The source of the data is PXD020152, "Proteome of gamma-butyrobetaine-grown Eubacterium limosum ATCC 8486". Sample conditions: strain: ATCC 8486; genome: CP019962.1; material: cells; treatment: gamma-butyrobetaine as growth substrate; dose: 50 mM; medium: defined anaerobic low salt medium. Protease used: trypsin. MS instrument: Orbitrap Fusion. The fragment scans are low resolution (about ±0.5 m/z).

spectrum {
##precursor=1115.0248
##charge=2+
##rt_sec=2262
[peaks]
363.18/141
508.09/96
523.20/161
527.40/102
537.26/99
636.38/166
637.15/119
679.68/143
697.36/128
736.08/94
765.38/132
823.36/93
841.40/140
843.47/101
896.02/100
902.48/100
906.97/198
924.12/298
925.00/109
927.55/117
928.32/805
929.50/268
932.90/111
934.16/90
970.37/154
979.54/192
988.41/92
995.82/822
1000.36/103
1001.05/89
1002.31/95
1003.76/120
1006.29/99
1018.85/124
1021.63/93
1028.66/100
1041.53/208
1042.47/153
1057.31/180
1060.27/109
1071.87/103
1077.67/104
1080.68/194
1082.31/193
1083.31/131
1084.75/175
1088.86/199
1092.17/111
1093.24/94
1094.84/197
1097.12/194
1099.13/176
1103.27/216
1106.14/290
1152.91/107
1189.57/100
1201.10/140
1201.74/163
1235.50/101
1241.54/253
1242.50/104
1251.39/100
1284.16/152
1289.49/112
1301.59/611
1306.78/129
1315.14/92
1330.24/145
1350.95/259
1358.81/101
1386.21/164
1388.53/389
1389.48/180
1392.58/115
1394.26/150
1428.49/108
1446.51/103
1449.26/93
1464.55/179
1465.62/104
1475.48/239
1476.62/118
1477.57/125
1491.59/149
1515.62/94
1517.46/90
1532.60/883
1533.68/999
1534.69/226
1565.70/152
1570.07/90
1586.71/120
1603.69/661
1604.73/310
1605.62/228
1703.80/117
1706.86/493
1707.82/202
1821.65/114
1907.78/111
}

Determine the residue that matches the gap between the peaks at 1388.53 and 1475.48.
The interval measures 86.95 and matches serine (S), residue mass 87.03.

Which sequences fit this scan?
GPTAAEVAGSFEAIYEIDTC(cam)K
ID confidence: confident
Next best: none close

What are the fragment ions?
523.20 is y4 | 527.40 is b6 | 636.38 is y5 | 697.36 is b8 | 765.38 is y6 | 823.36 is b10-H2O | 841.40 is b10 | 928.32 is y7 | 929.50 is y7 isotope | 970.37 is b11-H2O | 988.41 is b11 | 1041.53 is y8 | 1042.47 is y8 isotope | 1106.14 is p-H2O^2 | 1241.54 is y10 | 1242.50 is y10 isotope | 1301.59 is b14 | 1388.53 is y11 | 1389.48 is y11 isotope | 1464.55 is b15 | 1465.62 is b15 isotope | 1475.48 is y12 | 1476.62 is y12 isotope | 1515.62 is y13-NH3 | 1532.60 is y13 | 1533.68 is y13 isotope | 1586.71 is y14-NH3 | 1603.69 is y14 | 1604.73 is y14 isotope | 1706.86 is b17 | 1707.82 is b17 isotope | 1821.65 is b18

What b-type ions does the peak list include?
b6, b8, b10, b11, b14, b15, b17 and b18.

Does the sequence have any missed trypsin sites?
The peptide contains none.